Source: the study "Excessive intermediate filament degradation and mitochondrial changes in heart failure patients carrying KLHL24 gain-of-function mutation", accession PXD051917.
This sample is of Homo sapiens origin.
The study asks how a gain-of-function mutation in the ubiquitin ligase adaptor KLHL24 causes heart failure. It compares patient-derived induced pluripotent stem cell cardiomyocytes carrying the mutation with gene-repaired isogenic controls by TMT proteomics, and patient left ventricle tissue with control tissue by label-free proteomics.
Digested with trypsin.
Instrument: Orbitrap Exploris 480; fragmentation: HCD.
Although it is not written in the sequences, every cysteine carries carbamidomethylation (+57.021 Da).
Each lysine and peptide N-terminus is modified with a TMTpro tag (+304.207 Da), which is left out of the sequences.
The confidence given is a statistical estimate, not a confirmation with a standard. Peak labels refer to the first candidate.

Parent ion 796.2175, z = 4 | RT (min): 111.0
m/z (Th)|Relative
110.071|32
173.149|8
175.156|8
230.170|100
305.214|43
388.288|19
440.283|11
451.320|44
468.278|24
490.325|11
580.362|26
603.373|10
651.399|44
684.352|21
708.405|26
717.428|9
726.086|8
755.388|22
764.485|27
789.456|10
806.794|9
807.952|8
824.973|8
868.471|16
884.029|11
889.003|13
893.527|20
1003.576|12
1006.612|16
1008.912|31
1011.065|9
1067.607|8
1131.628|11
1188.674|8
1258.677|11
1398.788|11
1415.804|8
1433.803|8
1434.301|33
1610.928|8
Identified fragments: 451.320 (y1), 580.362 (y2), 651.399 (y3), 764.485 (y4), 893.527 (y5), 1006.612 (y6), 884.029 (y10²⁺), 468.278 (b1), 684.352 (b3), 755.388 (b4), 868.471 (b5), 1415.804 (b7), 708.405 (b7²⁺), 807.952 (b9²⁺), 726.086 (b11³⁺), 806.794 (b13³⁺), 1398.788 (b7-NH3), 440.283 (a1), 305.214 (tag ion)
Likeliest peptide: YSEALKDAQEKLELAEK
Probability correct: 99%
Other possibilities: none found
Mass error: +0.7 ppm
Intensity explained: 52%